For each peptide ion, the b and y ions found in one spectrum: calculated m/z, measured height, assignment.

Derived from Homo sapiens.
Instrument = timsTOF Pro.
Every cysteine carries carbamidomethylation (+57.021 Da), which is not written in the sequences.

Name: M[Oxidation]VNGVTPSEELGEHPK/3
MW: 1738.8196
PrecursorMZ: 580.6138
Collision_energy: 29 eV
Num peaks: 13
247.111 41 b2+
361.154 52 b3+
517.244 46 b5+
567.289 97 y5+
612.299 69 y11++
618.292 57 b6+
680.373 66 y6+
690.344 67 y13++
747.365 35 y14++
809.415 37 y7+
938.458 100 y8+
1025.490 33 y9+
1122.543 48 y10+

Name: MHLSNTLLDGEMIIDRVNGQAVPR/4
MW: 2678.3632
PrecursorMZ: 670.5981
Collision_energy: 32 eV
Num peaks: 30
272.172 15 y2+
342.660 32 b6++
371.240 24 y3+
382.191 19 b3+
442.277 27 y4+
469.223 21 b4+
498.789 75 y9++
556.302 37 y10++
570.336 9 y5+
583.266 26 b5+
606.290 46 b11++
612.844 80 y11++
627.357 31 y6+
669.386 38 y12++
671.810 26 b12++
684.313 11 b6+
734.906 20 y13++
741.400 16 y7+
797.397 46 b7+
799.428 28 y14++
827.938 22 y15++
840.469 20 y8+
842.408 15 b15++
885.452 100 y16++
910.482 21 b8+
941.994 51 y17++
998.536 15 y18++
1025.508 28 b9+
1106.081 3 y20++
1211.573 15 b11+

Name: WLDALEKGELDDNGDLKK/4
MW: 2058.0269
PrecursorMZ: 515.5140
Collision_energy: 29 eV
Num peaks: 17
395.209 100 y7++
415.198 56 b3+
486.235 34 b4+
503.319 78 y4+
560.340 46 y5+
602.296 61 y11++
666.344 60 y12++
674.383 42 y6+
693.333 55 b12++
728.361 40 b6+
730.865 39 y13++
787.407 56 y14++
789.410 59 y7+
856.456 50 b7+
880.439 96 y16++
904.437 22 y8+
1203.585 57 y11+

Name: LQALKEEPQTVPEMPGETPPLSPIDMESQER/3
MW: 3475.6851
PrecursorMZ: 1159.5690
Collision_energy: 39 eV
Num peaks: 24
519.252 55 y4+
519.285 44 b9++
569.809 84 b10++
596.269 49 y10++
648.295 37 y5+
732.391 46 b13++
749.864 56 y13++
779.335 67 y6+
797.911 87 b14++
800.388 73 y14++
812.451 70 b7+
864.909 7 y15++
894.362 29 y7+
939.469 44 b17++
941.946 56 y17++
989.993 46 b18++
1007.446 16 y8+
1007.466 53 y18++
1037.563 16 b9+
1038.520 100 b19++
1120.514 18 y20++
1191.531 32 y10+
1237.679 51 b11+
1498.721 19 y13+

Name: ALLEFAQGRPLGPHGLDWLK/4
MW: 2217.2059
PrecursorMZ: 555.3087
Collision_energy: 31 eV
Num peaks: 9
427.255 73 b4+
446.276 82 y3+
511.775 84 y9++
561.303 52 y4+
731.409 50 y6+
787.434 86 y14++
822.952 100 y15++
868.468 39 y7+
896.486 99 y16++

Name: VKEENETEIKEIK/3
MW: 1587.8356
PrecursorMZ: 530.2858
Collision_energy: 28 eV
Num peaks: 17
260.197 100 y2+
380.234 99 y6++
389.239 47 y3+
486.256 45 b4+
495.279 95 y8++
517.334 69 y4+
552.301 52 y9++
616.822 78 y10++
630.419 51 y5+
681.343 89 y11++
729.341 50 b6+
745.391 97 y12++
759.461 42 y6+
830.389 69 b7+
860.509 68 y7+
959.432 41 b8+
989.551 65 y8+

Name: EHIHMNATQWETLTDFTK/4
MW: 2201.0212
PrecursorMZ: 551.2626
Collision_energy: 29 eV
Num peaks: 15
381.671 70 b6++
395.229 73 y3+
417.190 100 b7++
517.252 55 b4+
531.743 70 b9++
611.304 93 y5+
648.292 48 b5+
685.335 30 y11++
724.388 94 y6+
762.335 44 b6+
796.370 43 b13++
825.435 56 y7+
833.372 65 b7+
934.420 33 b8+
1062.479 21 b9+

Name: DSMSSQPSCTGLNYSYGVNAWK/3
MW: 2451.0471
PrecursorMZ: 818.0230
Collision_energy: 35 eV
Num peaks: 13
333.192 49 y2+
419.216 70 y7++
421.139 44 b4+
518.272 66 y4+
617.341 49 y5+
636.229 100 b6+
674.362 45 y6+
837.425 83 y7+
860.393 30 y15++
908.920 38 y16++
924.457 54 y8+
972.949 88 y17++
1087.521 64 y9+

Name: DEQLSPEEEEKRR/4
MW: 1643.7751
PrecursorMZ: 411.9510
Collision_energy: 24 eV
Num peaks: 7
230.161 67 y3++
373.135 5 b3+
423.725 79 y6++
486.219 100 b4+
488.246 52 y7++
536.773 72 y8++
580.289 37 y9++

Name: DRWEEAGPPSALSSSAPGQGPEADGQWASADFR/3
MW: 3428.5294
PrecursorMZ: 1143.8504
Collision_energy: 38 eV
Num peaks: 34
272.135 37 b2+
322.187 8 y2+
437.214 89 y3+
508.251 28 y4+
587.257 70 b4+
595.283 94 y5+
666.321 70 y6+
716.300 44 b5+
725.323 69 y13++
753.834 63 y14++
787.337 32 b6+
821.379 56 b16++
844.358 68 b7+
852.400 40 y7+
869.905 85 b17++
894.900 75 y17++
930.419 100 y18++
941.411 27 b8+
962.445 53 b19++
980.458 67 y8+
1017.451 57 y20++
1037.480 73 y9+
1038.464 90 b9+
1104.004 53 b22++
1117.509 48 y22++
1125.496 54 b10+
1139.522 56 b23++
1152.507 29 y10+
1196.544 52 y24++
1197.036 73 b24++
1223.544 53 y11+
1309.617 84 b12+
1418.134 39 b28++
1449.639 39 y13+